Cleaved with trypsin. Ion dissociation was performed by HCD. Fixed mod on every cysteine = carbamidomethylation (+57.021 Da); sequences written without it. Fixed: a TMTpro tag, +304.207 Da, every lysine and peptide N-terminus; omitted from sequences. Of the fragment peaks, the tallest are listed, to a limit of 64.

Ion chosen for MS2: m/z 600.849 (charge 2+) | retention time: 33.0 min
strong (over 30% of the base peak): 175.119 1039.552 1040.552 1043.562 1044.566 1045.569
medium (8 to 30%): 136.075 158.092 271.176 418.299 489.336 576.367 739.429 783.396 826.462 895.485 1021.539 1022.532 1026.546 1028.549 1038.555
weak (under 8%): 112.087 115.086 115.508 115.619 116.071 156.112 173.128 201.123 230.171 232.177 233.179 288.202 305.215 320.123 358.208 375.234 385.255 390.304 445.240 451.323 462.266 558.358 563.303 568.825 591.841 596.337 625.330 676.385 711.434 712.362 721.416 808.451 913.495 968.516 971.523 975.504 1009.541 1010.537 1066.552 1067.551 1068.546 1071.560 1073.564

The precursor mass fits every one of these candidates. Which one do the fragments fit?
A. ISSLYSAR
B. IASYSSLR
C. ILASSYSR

B
In terms of matched b and y ions, the counts are 3 for A, 13 for B and 3 for C.

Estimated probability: 99%
Ion assignments: 175.119: y1; 783.396: y7; 576.367: b3; 136.075: imm. Y; 418.299: b1; 158.092: y1-NH3; 739.429: b4; 826.462: b5; 895.485: b6-H2O; 271.176: y2-NH3; 489.336: b2; 390.304: a1; 305.215: whole tag; 913.495: b6; 712.362: y6; 808.451: b5-H2O; 288.202: y2; 358.208: y3-NH3; 625.330: y5; 558.358: b3-H2O; 591.841: p-H2O++; 445.240: y4-NH3; 462.266: y4; 375.234: y3; 112.087: imm. R-NH3; 711.434: a4; 721.416: b4-H2O